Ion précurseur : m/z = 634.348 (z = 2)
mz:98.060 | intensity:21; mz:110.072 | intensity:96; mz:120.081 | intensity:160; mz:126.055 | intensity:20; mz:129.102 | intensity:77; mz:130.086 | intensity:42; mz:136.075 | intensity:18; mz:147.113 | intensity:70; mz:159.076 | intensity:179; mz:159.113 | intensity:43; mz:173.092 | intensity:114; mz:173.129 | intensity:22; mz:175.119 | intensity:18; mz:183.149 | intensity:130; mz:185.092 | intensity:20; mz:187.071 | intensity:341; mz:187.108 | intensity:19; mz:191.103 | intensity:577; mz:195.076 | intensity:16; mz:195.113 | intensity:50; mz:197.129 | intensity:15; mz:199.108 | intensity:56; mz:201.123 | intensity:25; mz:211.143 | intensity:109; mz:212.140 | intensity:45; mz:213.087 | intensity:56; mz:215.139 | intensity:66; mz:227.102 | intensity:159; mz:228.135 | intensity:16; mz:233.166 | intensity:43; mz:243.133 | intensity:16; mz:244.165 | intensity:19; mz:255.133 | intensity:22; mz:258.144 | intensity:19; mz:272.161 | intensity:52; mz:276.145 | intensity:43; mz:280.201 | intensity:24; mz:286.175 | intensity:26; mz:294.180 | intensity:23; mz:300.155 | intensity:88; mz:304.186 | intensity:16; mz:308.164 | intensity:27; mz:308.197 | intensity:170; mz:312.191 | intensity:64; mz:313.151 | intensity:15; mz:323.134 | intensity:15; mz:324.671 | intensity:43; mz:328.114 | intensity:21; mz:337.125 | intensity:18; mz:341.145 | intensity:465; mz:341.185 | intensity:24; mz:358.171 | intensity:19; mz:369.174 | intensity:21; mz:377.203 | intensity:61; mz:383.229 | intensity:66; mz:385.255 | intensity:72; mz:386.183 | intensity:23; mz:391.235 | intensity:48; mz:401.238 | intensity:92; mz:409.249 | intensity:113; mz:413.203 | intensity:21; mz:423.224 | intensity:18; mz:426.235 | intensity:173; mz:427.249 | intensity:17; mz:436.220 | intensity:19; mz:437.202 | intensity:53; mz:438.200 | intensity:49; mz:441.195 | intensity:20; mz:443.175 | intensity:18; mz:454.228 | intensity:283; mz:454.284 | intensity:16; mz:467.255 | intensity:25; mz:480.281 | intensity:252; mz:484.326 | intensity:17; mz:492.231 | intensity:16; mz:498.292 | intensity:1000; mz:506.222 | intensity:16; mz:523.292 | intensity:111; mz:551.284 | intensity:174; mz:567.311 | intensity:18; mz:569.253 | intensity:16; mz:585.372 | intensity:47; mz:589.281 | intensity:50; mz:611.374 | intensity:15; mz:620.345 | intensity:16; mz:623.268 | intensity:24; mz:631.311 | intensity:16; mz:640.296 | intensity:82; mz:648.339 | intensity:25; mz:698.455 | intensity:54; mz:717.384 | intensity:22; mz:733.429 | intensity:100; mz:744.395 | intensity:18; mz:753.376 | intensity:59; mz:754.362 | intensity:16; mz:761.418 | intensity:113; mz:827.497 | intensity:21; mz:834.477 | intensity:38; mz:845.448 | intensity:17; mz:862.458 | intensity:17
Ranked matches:
- [-17.0265]-QTDLEITVPIR, probability 0.90
Modifications: cyclisation to pyroglutamate on the N-terminus | Chemical formula: C56H94N14O19 | Source protein: Phosphoinositide 3-kinase adapter protein 1 (PIK3AP1, Q6ZUJ8) | Residues: 670-680 | Organism: Homo sapiens | Measured neutral mass: 1266.681 Da
Fragment matches: y3+ (385.255), b2+ (213.087), y6+ (698.455), y5+ (585.372), y7+ (827.497), a4+ (413.203), b3+ (328.114), b4+ (441.195), a2+ (185.092), y1+ (175.119), y4+ (484.326), b2-H2O+ (195.076)

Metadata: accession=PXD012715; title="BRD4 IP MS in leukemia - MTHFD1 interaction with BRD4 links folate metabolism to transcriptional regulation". Source species: Homo sapiens. Sample conditions: strain: MV4-11; material: nuclear extract of leukemia cells; treatment: anti-BRD4 pull-down; extract: BRD4 immunopurification, on-bead digest. The proteins were cleaved with trypsin. Spectra were recorded on Q Exactive using HCD fragmentation.